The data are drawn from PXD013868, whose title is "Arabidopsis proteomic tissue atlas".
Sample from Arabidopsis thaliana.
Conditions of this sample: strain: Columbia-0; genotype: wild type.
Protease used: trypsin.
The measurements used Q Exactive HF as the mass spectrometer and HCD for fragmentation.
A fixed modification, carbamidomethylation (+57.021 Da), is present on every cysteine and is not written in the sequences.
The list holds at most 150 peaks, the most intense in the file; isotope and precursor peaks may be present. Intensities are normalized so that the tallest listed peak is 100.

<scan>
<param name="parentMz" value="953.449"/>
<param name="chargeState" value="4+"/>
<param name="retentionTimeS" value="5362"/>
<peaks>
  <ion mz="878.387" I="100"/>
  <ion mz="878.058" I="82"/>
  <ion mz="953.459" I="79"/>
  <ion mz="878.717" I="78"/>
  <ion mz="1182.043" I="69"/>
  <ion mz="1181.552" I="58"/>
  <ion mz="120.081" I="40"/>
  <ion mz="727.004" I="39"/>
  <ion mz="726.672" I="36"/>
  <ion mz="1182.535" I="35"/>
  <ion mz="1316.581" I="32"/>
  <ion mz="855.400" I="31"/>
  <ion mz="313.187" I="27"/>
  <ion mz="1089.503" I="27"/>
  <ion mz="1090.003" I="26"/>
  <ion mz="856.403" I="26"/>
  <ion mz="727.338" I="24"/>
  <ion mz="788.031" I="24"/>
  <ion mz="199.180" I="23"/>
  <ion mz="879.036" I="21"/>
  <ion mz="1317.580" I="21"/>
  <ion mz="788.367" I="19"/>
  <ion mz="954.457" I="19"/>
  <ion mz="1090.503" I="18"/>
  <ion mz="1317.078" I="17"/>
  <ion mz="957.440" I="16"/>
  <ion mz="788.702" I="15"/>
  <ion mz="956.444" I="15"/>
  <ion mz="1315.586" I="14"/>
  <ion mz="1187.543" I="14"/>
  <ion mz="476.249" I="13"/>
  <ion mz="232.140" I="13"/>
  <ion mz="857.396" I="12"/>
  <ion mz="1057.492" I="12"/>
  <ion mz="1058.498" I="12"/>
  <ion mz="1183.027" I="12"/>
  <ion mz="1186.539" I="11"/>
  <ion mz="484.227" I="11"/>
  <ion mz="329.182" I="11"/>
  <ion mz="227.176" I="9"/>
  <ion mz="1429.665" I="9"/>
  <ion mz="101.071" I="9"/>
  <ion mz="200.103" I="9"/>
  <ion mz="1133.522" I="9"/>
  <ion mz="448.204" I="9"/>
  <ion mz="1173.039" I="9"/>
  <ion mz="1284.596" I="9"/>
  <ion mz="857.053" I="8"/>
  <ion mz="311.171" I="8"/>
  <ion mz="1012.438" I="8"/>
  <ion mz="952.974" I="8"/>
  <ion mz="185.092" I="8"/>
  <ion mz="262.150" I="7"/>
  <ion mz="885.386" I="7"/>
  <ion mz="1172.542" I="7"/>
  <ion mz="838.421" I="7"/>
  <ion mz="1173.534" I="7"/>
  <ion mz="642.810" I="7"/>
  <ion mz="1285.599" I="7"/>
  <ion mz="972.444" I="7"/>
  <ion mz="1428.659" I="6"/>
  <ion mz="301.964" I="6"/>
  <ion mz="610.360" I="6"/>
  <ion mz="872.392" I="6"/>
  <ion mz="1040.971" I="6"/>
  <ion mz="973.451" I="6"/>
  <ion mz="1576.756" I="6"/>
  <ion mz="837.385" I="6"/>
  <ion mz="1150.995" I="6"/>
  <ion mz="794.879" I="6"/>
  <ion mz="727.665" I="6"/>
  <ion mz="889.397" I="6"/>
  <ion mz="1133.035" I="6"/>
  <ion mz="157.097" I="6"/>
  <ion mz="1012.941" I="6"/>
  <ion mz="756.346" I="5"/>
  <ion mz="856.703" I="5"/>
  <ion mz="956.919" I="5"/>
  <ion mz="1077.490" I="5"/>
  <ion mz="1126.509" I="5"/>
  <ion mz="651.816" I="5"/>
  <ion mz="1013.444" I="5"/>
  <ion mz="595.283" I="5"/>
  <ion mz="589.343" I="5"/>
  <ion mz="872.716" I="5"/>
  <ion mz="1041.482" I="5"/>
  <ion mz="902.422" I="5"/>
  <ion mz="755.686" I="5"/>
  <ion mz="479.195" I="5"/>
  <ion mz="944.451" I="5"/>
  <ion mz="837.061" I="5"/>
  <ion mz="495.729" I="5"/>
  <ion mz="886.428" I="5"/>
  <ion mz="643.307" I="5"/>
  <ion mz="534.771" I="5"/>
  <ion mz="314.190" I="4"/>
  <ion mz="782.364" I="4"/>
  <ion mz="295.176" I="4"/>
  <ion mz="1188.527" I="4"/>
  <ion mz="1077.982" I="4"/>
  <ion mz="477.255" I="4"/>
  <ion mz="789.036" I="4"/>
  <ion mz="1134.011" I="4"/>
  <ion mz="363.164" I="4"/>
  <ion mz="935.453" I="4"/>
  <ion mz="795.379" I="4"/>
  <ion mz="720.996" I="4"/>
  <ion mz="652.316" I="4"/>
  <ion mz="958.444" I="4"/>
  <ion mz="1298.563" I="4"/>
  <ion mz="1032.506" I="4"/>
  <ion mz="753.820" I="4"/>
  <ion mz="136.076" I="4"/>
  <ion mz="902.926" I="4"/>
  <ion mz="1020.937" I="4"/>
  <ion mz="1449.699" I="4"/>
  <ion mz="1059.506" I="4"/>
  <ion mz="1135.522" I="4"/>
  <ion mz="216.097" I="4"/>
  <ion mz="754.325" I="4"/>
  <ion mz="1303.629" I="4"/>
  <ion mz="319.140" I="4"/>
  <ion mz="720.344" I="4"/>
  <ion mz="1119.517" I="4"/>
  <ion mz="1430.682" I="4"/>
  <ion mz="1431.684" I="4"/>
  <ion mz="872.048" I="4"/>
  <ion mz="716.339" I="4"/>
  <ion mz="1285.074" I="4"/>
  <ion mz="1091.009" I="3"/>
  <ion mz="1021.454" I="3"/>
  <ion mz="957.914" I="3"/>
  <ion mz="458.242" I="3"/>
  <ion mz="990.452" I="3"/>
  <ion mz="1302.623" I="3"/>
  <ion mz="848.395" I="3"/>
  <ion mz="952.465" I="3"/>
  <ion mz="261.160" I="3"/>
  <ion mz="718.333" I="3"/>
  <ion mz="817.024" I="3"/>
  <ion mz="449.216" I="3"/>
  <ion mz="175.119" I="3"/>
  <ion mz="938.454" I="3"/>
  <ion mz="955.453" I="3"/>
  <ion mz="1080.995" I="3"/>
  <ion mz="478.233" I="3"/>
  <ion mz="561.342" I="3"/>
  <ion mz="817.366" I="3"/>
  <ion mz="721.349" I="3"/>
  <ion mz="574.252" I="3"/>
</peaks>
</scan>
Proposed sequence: QALPSIEM(+15.99)SLDTFPSPGGYNTPEQVHLTQGDHDGR, fairly confident
Chemical formula: C163H248N46O58S | Monoisotopic mass: 3809.7591 Da | Share of listed intensity explained: 33% | Bonds covered: 16 of 34 | Source protein: Purple acid phosphatase 6 (PAP6, Q9C510) | Protein positions: 29-63 | Taxon: Arabidopsis thaliana | Measured neutral mass: 3809.767 Da | Residues whose order the peaks leave open: Q1-A2, P4-I6, E7-M8, S9-T12, G17-Y19, N20-T21, P22-V25, H26-L27, T28-D31, H32-D33
Identified fragments: y22++ at 1181.552; imm(F) at 120.081; y20+++ iso1 at 727.004; y20+++ at 726.672; b3 at 313.187; y20++ at 1089.503; y20++ iso1 at 1090.003; y20+++ iso2 at 727.338; y22+++ at 788.031; y22+++ iso1 at 788.367; y20++ iso2 at 1090.503; b9-NH3 iso1 at 957.440; y22+++ iso2 at 788.702; b9-NH3 at 956.444; y2 at 232.140; y4 at 484.227; a1 at 101.071; b2 at 200.103; y22-H2O++ iso1 at 1173.039; b12-H2O at 1284.596; y8 at 885.386; y22-H2O++ at 1172.542; y22-H2O++ iso2 at 1173.534; b12-H2O iso1 at 1285.599; b6 at 610.360; y19++ at 1040.971; y14++ at 794.879; y21++ at 1133.035; y16++ at 902.422; y21+++ at 755.686; y23+++ at 837.061; b8 at 886.428; b3 iso1 at 314.190; b3-H2O at 295.176; y22+++ iso3 at 789.036; y14++ iso1 at 795.379; b9-NH3 iso2 at 958.444; imm(Y) at 136.076; y16++ iso1 at 902.926; b13 at 1449.699; y10 at 1135.522; b12 iso1 at 1303.629; y20++ iso3 at 1091.009; b12 at 1302.623; y1 at 175.119; internal PSIEM(+15.99) at 574.252